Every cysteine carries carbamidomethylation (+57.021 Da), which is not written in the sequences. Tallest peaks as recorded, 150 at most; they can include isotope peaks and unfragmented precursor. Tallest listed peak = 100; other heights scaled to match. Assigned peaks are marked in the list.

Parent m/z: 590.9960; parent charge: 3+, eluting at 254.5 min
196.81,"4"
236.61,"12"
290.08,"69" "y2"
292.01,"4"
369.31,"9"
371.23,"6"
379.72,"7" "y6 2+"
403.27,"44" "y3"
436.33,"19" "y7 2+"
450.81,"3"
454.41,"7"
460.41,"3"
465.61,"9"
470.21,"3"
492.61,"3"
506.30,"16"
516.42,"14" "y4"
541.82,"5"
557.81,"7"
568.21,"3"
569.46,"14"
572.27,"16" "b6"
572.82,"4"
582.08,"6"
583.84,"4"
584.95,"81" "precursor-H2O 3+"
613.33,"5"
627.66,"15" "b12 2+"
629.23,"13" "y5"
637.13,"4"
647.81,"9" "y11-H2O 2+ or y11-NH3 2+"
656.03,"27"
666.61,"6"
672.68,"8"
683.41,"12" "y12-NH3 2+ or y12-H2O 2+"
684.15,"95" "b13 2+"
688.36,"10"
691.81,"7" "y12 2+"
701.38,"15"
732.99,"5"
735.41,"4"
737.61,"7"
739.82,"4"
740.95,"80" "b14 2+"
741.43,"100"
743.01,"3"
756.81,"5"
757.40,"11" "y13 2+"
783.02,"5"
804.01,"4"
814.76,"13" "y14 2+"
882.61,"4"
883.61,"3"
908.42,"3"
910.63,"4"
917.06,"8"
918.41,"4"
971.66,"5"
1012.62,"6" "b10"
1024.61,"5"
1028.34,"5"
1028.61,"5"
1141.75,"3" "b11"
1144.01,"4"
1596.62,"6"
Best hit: AANMALDIVIEIILDR at M+1 (0.90)
Formula: C78H136N20O24S
Intensity explained: 57%
Bonds covered: 10 of 15
Source protein: Adenylate kinase (adk, A0A975BKU8)
Protein positions: 102-117
Species: Desulfonema magnum
Observed mass: 1769.966 Da (M+1 peak)

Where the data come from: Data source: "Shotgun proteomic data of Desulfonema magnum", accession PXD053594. The sample was taken from Desulfonema magnum str. Montpellier. Recorded for this sample: material: cells; medium: propionate; extract: whole-cell lysate, in-solution tryptic digest (shotgun). The enzyme used for digestion was trypsin. Acquisition was done on Bruker Daltonics amaZon series. Fragment m/z values are accurate only to about 0.5.